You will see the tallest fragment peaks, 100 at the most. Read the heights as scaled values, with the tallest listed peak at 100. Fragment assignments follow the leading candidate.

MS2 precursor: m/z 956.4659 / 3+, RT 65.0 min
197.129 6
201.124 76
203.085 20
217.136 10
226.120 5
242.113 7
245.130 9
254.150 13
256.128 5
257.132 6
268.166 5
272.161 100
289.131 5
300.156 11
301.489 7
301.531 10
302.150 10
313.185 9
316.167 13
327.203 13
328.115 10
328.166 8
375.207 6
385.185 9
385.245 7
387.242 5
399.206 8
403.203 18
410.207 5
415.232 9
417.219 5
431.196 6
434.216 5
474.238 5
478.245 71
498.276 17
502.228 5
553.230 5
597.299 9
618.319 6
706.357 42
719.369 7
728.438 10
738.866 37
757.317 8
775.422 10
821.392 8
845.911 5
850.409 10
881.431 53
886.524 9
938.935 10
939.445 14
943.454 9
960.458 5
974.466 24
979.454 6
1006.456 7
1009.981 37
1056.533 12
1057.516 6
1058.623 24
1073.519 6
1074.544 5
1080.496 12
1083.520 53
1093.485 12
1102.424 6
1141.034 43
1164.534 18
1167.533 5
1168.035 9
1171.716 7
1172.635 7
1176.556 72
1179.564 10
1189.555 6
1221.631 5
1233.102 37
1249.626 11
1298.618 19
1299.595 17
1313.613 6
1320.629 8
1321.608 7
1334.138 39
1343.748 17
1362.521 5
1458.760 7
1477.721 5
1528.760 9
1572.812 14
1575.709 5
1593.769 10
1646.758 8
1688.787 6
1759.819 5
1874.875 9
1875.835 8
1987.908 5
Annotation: b(2) (201.124), internal-AM (203.085), internal-ML-CO (217.136), internal-ML (245.130), b(3)-H2O (254.150), b(3) (272.161), y(2)-NH3 (289.131), internal-LAD (300.156), internal-AML (316.167), a(4) (375.207), b(4)-H2O (385.185), b(4) (403.203), internal-MLAD (431.196), y(4) (478.245), b(5)-H2O (498.276), y(6) (706.357), y(14)^2+ (738.866), y(7) (821.392), y(16)^2+ (845.911), y(17)^2+ (881.431), y(18)^2+ (938.935), y(18)^2+ M+1 (939.445), y(19)^2+ (974.466), y(9) (1006.456), y(20)^2+ (1009.981), y(21)^2+ (1083.520), y(10) (1093.485), y(22)^2+ (1141.034), y(11) (1164.534), y(23)-H2O^2+ (1167.533), y(23)-NH3^2+ (1168.035), y(23)^2+ (1176.556), y(24)^2+ (1233.102), y(25)^2+ (1298.618), y(13) (1320.629), y(26)^2+ (1334.138)
Match: TVAMLADFAADAVDRGVASGQDIDTAMR - firm
PTMs: none; Elemental formula: C119H195N35O43S2; Precursor mass error: +5.9 ppm; Explained intensity: 65%; Neutral mass: 2866.376 Da; Stretches of unproven order: T1-V2, V13-D14, G16-V17, G20-Q21, I23-D24, T25-R28

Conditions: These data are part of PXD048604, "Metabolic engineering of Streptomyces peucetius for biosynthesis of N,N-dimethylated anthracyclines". The specimen is from Streptomyces peucetius subsp. caesius. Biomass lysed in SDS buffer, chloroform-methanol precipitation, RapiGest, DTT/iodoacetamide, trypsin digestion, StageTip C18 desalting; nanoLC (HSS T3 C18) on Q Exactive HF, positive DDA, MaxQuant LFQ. For digestion, trypsin was used. For these measurements the instrument was Q Exactive HF and fragmentation was done by HCD.